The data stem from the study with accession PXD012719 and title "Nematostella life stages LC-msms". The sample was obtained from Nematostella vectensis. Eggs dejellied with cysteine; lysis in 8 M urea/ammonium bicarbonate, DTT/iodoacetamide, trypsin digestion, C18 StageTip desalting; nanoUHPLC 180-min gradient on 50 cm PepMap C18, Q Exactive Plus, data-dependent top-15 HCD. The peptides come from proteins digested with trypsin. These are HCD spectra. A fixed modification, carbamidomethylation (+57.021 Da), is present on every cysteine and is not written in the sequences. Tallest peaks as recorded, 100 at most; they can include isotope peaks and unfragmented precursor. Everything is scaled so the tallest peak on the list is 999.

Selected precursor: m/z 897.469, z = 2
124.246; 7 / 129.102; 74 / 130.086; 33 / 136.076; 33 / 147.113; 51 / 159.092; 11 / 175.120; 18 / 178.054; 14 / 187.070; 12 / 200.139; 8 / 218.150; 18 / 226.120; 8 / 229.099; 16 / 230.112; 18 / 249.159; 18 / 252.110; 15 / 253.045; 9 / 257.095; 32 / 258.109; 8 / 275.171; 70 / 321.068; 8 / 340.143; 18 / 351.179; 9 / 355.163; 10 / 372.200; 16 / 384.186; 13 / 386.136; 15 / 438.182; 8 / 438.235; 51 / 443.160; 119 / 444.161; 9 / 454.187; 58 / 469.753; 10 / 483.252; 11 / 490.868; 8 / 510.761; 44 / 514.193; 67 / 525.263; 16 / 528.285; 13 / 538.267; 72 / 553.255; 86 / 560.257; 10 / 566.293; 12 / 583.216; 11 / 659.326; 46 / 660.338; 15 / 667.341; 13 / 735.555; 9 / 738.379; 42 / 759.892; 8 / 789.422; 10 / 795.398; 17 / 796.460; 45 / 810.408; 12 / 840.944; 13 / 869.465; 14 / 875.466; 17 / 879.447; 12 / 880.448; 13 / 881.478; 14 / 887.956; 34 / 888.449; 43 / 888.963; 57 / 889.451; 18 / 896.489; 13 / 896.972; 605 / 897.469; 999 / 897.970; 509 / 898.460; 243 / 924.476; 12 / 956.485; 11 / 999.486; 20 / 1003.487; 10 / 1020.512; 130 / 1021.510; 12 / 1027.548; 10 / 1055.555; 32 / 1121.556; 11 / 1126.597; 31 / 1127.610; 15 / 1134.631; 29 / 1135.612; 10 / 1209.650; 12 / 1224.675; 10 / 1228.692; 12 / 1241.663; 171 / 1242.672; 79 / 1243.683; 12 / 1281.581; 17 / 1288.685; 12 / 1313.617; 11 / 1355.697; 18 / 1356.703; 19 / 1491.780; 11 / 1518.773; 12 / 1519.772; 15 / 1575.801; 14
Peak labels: y1 147.11, y2 218.15, y3 275.17, y4 438.24, y11 1135.61, b3 372.20, b5 659.33, b7 869.47, b8 956.49, b9 1055.56, b9++ 528.29, b10 1126.60, b12 1356.70, b13 1519.77, y1-H2O 129.10, y1-NH3 130.09, y2-H2O 200.14, b6-H2O 738.38, b8-H2O++ 469.75, b11-H2O 1209.65, precursor-H2O++ 888.45, precursor-NH3++ 888.96, imm. Y 136.08, imm. W 159.09, b10 13C 1127.61
Shortlist:
- TNRWTPLSVATEYGAK (90%)
PTMs: none | Molecular formula: C80H124N22O25 | Theoretical neutral mass: 1792.9108 Da | Bonds covered: 10 of 15 | Neutral mass: 1792.923 Da | Order not shown by the fragments: T1-R3, W4-T5, P6-L7, T11-E12